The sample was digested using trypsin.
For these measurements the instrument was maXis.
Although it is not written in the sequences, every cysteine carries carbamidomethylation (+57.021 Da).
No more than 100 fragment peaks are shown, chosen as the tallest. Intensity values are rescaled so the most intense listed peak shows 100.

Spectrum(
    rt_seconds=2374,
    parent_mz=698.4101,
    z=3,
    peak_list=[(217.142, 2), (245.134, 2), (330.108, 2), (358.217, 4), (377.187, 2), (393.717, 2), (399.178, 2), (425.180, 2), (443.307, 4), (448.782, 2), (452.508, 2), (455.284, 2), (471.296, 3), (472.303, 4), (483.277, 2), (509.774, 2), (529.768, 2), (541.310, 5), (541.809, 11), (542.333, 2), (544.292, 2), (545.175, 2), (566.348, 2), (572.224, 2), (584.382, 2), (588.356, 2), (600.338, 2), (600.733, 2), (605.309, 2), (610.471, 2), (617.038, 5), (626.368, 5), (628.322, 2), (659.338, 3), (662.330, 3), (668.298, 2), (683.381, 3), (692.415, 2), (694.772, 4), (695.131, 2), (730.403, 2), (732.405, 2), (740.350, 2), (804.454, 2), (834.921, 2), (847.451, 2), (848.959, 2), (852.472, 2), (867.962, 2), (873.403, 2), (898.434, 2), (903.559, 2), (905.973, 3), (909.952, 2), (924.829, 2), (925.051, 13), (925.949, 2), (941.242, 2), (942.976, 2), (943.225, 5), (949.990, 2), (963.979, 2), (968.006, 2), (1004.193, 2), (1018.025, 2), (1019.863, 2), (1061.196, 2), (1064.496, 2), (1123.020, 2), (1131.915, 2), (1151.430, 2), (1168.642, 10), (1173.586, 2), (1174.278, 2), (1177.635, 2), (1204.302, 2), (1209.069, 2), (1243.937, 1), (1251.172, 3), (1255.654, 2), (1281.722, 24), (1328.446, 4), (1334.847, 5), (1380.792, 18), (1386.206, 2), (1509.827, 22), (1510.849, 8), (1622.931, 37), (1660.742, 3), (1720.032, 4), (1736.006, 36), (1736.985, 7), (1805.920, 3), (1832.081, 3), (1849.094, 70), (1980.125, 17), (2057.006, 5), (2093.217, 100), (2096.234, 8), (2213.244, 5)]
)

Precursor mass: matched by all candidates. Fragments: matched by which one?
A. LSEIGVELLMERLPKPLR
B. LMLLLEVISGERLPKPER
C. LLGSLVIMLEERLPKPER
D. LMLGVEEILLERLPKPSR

B fits best. Ion matches (b and y): 1 for A, 15 for B, 3 for C and 7 for D.

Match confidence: 99%
Matched peaks: b2 = 245.13, b3 = 358.22, a4 = 443.31, internal LLEV = 455.28, b4 = 471.30, y9^2 = 541.31, b5 = 584.38, y16^3 = 617.04, y5 = 626.37, prec-18^3 = 692.42, y16^2 = 925.05, y10 = 1168.64, y11 = 1281.72, y12 = 1380.79, y13 = 1509.83, y14 = 1622.93, y15 = 1736.01, y16-17 = 1832.08, y16 = 1849.09, y17 = 1980.13, prec = 2093.22